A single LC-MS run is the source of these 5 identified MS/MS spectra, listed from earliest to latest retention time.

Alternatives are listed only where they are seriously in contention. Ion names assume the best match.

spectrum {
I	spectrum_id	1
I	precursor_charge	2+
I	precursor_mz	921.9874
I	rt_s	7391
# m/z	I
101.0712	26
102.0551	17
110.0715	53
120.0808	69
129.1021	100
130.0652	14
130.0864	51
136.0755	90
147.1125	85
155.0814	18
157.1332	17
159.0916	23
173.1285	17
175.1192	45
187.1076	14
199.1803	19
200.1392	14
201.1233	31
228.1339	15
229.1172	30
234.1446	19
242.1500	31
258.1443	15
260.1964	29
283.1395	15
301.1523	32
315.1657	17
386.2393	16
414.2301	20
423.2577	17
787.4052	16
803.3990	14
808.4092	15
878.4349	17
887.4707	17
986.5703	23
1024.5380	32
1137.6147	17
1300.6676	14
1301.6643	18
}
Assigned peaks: 147.1125 = y1, 260.1964 = y2, 423.2577 = y3, 887.4707 = y7, 1024.5380 = y8, 1137.6147 = y9, 1300.6676 = y10, 187.1076 = b2, 301.1523 = b3, 414.2301 = b4, 129.1021 = y1-H2O, 130.0864 = y1-NH3, 283.1395 = b3-H2O, 1301.6643 = b11-H2O, 386.2393 = a4, 200.1392 = int(NL-CO), 228.1339 = int(NL), 315.1657 = int(SNL), 110.0715 = Imm-H, 136.0755 = Imm-Y
First choice: VSNLQ(deam)YLHSYLTYIK
How sure: high, 90%
Lower-ranked matches: VSNLQYLHSYLTYIK picked at isotope +1 [very low, 10%]
A deamidated peptide is hard to tell from a heavier isotope of the unmodified one.
Elemental formula: C87H131N19O25
Source protein: Signal recognition particle subunit SRP68 (SRP68, Q9UHB9)
Taxon: Homo sapiens
Neutral mass: 1841.960 Da

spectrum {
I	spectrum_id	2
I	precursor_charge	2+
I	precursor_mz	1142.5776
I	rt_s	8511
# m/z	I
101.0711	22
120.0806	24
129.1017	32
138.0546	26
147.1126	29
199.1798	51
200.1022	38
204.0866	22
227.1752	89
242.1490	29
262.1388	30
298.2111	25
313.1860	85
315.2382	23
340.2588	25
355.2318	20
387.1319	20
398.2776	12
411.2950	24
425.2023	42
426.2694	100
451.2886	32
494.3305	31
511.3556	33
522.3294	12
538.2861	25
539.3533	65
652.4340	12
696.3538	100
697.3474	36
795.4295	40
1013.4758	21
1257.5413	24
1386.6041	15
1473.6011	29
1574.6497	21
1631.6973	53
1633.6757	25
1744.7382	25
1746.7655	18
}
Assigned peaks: 147.1126 = y1, 262.1388 = y2, 425.2023 = y3, 538.2861 = y4, 696.3538 = y6, 795.4295 = y7, 1386.6041 = y12, 1631.6973 = y15, 227.1752 = b2, 298.2111 = b3, 426.2694 = b4, 539.3533 = b5, 652.4340 = b6, 129.1017 = y1-H2O, 522.3294 = b5-NH3, 199.1798 = a2, 398.2776 = a4, 511.3556 = a5, 200.1022 = int(AQ), 242.1490 = int(QL), 313.1860 = int(LAQ), 355.2318 = int(QLL), 101.0711 = Imm-Q
First choice: LLAQLLGTSEEDSMVGTLYDK picked at isotope +1
How sure: high, 90%
Elemental formula: C99H163N23O36S
Source protein: MYG1 exonuclease (MYG1, Q9HB07)
Taxon: Homo sapiens
Neutral mass: 2283.141 Da (M+1 peak)

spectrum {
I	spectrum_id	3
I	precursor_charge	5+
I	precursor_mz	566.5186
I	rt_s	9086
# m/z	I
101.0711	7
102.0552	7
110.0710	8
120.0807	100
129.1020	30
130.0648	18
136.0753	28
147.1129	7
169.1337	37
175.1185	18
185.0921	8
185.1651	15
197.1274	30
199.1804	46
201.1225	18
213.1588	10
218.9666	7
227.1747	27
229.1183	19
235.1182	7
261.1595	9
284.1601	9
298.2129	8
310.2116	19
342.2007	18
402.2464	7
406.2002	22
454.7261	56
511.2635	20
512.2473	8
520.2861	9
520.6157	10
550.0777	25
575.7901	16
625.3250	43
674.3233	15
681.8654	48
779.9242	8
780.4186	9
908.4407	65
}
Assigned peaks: 175.1185 = y1, 406.2002 = y7++, 908.4407 = y8, 454.7261 = y8++, 511.2635 = y9++, 575.7901 = y10++, 625.3250 = y11++, 681.8654 = y12++, 779.9242 = y14++, 520.2861 = y14+++, 227.1747 = b2, 298.2129 = b3, 199.1804 = a2, 169.1337 = int(PV-CO), 185.0921 = int(SP), 185.1651 = int(VI-CO), 197.1274 = int(PV), 201.1225 = int(LS), 213.1588 = int(VI), 229.1183 = int(VE), 235.1182 = int(PH), 261.1595 = int(FL), 284.1601 = int(SPV), 310.2116 = int(PVI), 342.2007 = int(IVE), 101.0711 = Imm-Q, 102.0552 = Imm-E, 110.0710 = Imm-H, 120.0807 = Imm-F, 520.6157 = y14+++ isotope
First choice: IIALGPTGAQFLSPVIVEIPHFASHGR picked at isotope +1
How sure: high, 90%
Elemental formula: C132H207N35O34
Source protein: Ankyrin-1 (ANK1, P16157)
Taxon: Homo sapiens
Neutral mass: 2827.557 Da (M+1 peak)

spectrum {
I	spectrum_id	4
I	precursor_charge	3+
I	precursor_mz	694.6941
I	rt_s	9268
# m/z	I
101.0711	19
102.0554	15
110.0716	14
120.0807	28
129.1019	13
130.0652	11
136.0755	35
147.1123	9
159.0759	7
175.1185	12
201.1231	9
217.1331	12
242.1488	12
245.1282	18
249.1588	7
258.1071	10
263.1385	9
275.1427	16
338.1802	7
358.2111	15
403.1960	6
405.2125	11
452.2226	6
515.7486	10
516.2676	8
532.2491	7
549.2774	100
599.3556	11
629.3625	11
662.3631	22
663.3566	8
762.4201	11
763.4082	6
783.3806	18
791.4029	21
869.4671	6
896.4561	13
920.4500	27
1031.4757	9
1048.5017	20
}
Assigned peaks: 175.1185 = y1, 338.1802 = y2, 452.2226 = y3, 549.2774 = y4, 275.1427 = y4++, 662.3631 = y5, 791.4029 = y6, 920.4500 = y7, 1048.5017 = y8, 159.0759 = b2, 403.1960 = b4, 629.3625 = b6, 532.2491 = y4-NH3, 1031.4757 = y8-NH3, 515.7486 = y8-H2O++, 217.1331 = int(PF-CO), 242.1488 = int(LQ), 245.1282 = int(PF), 258.1071 = int(QE), 358.2111 = int(PFL), 405.2125 = int(LQY), 599.3556 = int(PFLLQ), 762.4201 = int(PFLLQY), 101.0711 = Imm-Q, 102.0554 = Imm-E, 120.0807 = Imm-F, 136.0755 = Imm-Y
First choice: ASPFLLQYIQEEIPNYR picked at isotope +1
How sure: high, 85%
Elemental formula: C97H145N23O28
Source protein: Phosphoribosyl pyrophosphate synthase-associated protein 1 (PRPSAP1, Q14558)
Taxon: Homo sapiens
Neutral mass: 2081.060 Da (M+1 peak)

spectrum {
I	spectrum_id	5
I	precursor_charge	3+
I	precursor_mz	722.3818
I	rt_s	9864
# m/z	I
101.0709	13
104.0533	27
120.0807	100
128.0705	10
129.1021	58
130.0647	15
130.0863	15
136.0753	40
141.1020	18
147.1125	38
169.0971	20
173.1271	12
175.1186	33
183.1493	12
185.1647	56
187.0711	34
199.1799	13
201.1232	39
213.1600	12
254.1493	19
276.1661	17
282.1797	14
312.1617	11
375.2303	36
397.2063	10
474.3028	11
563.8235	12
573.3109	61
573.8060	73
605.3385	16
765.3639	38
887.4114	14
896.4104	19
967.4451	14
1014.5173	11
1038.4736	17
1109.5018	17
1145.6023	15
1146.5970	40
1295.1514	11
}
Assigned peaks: 175.1186 = y1, 276.1661 = y2, 375.2303 = y3, 474.3028 = y4, 605.3385 = y5, 765.3639 = y6, 896.4104 = y7, 967.4451 = y8, 1038.4736 = y9, 1109.5018 = y10, 213.1600 = b2, 185.1647 = a2, 104.0533 = Imm-M
First choice: VLGSILNASTVAAAMC(cam)MVVTR picked at isotope +1
How sure: high, 90%
Elemental formula: C91H162N26O28S3
Source protein: RNA-binding protein RO60 (RO60, P10155)
Taxon: Homo sapiens
Neutral mass: 2164.124 Da (M+1 peak)

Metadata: The sample material stems from Homo sapiens. Sample details: strain: primary erythroid progenitor (CFU-E) cells; material: whole cell lysate; clinical group: healthy donor; treatment: unstimulated, growth factor deprived; method: label-free LC-MS/MS, Q Exactive. Proteins were digested with trypsin. The data were collected using HCD fragmentation.